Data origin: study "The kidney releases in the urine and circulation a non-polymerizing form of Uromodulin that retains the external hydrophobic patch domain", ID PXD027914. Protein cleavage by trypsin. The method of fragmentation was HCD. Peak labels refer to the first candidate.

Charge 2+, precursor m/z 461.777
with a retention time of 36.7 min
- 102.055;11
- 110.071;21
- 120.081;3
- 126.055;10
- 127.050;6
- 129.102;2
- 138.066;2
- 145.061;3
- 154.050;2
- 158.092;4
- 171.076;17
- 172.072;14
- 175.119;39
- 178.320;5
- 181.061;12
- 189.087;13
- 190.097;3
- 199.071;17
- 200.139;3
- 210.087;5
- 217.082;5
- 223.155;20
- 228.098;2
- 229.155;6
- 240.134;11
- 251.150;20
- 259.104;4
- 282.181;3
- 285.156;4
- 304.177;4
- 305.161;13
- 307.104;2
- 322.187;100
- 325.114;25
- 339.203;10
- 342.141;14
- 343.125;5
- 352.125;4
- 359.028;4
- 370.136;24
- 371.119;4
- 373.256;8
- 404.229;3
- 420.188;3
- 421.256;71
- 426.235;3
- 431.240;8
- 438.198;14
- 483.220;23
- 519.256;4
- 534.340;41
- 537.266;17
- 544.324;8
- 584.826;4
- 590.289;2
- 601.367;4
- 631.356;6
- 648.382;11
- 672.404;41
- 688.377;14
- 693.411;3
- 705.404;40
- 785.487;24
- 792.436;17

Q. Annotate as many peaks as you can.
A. imm(H) 110.071; y1-NH3 158.092; y1 175.119; a2 223.155; b2 251.150; b3-H2O 304.177; b3 322.187; y3 373.256; y5 601.367; b6-H2O 631.356; y6 672.404; y7 785.487

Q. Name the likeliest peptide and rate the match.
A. HLALDVVR, secure